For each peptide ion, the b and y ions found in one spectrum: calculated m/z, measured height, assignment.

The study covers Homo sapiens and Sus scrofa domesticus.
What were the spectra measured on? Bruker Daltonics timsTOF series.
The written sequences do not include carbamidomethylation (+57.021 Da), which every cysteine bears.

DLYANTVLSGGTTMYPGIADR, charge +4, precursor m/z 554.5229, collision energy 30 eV
  628.341 100 y6
  531.289 99 y5
  463.219 57 b4
  361.183 36 y3
  977.494 36 b9
  890.462 34 b8
  392.182 33 b3
  678.309 29 b6
  791.405 29 y7
  1023.493 25 y9
  591.285 21 y11^2
  1091.537 8 b11

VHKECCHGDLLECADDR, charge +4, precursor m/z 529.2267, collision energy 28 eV
  562.224 100 b9^2
  636.241 95 y5
  476.210 77 y4
  405.173 48 y3
  618.766 43 b10^2
  290.146 38 y2
  675.308 36 b11^2
  476.200 34 b7^2
  765.283 30 y6
  814.333 20 b6
  365.230 18 b3
  494.272 17 b4
  739.829 16 b12^2
  951.392 3 b7

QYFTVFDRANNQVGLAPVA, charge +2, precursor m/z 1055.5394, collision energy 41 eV
  357.213 100 y4
  286.176 85 y3
  470.297 74 y5
  639.314 57 b5
  901.409 54 b7
  626.387 35 y7
  527.319 32 y6
  1242.590 26 b10
  1324.697 22 y13
  1209.670 20 y12
  982.532 9 y10
  754.446 7 y8
  1053.569 7 y11